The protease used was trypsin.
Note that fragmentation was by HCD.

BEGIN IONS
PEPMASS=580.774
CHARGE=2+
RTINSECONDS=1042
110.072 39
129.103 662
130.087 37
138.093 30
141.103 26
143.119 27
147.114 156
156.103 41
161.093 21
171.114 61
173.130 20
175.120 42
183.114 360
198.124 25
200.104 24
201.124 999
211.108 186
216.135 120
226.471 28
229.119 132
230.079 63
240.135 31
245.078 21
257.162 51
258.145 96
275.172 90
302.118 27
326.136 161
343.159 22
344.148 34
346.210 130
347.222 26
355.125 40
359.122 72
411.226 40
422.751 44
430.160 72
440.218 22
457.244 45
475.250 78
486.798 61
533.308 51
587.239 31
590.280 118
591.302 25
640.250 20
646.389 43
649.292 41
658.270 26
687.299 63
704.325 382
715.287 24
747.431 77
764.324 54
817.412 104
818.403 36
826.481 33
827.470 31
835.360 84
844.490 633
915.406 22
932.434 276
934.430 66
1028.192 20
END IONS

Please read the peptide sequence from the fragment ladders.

A neutral mass of 1159.533 Da follows from the precursor at m/z 580.774 with charge 2+.

y ions: C-terminus first, starting mass water plus a proton (19.018):
y1 147.114: +128.096 = K
y2 275.172: +128.058 = Q
y3 346.210: +71.038 = A
y4 475.250: +129.040 = E
y5 590.280: +115.030 = D
y6 704.325: +114.045 = N
y7 817.412: +113.087 = L/I
y8 932.434: +115.022 = D
From the end of the y ladder to the whole peptide (MH+): 228.11 = maybe D + L/I, or E + V, or M + P; order not shown

b ions in order from the N-terminus, measured from a proton (1.007):
b2 229.119: +228.112 = maybe D + L/I, or E + V, or M + P; order not shown
b3 344.148: +115.029 = D

The steps fix <228.112>DLNDEAQK, where a mass stands for residues that they leave open. Read L as L or I.

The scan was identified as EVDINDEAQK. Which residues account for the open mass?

228.112: EV, 228.111 by calculation
Calculated mass 1159.536 Da; observed 1159.533 Da.

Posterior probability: 0.99
Fragment assignments:
y1: 147.114
y2: 275.172
y3: 346.210
y4: 475.250
y5: 590.280
y6: 704.325
y7: 817.412
y8: 932.434
b2: 229.119
b3: 344.148
y1-H2O: 129.103
y1-NH3: 130.087
y2-H2O: 257.162
y2-NH3: 258.145
y4-H2O: 457.244
y6-NH3: 687.299
y8-NH3: 915.406
b2-H2O: 211.108
b3-H2O: 326.136
a2: 201.124
int(AQ): 200.104
int(ND): 230.079
int(DE): 245.078
int(NDE): 359.122
int(NDEA): 430.160